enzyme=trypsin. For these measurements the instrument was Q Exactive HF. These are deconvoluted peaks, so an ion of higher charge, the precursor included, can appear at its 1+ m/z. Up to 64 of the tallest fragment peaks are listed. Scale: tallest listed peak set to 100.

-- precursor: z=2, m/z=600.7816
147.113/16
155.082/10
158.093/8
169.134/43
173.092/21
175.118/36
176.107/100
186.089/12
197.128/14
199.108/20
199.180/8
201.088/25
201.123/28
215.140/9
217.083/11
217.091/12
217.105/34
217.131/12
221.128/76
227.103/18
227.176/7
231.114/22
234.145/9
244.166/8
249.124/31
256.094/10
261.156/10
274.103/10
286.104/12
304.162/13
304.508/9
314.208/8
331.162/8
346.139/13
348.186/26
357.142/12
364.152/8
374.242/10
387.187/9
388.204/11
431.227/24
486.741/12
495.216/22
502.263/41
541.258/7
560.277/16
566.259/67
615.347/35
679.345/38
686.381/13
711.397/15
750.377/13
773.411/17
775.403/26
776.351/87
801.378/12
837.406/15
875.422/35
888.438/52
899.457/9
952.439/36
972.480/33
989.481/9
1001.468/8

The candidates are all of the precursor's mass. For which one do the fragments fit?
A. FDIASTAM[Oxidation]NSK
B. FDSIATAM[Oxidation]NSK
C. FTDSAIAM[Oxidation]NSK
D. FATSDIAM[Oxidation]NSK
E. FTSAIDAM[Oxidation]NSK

Best fit: C

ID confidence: 99%
Peak labels:
* 147.113 = y1
* 234.145 = y2
* 348.186 = y3
* 495.216 = y4
* 566.259 = y5
* 679.345 = y6
* 750.377 = y7
* 837.406 = y8
* 952.439 = y9
* 249.124 = b2
* 364.152 = b3
* 331.162 = y3-NH3
* 431.227 = y4-CH4SO
* 502.263 = y5-CH4SO
* 615.347 = y6-CH4SO
* 686.381 = y7-CH4SO
* 773.411 = y8-CH4SO
* 888.438 = y9-CH4SO
* 231.114 = b2-H2O
* 346.139 = b3-H2O
* 221.128 = a2
* 256.094 = internal DSA-H2O
* 274.103 = internal DSA
* 387.187 = internal DSAI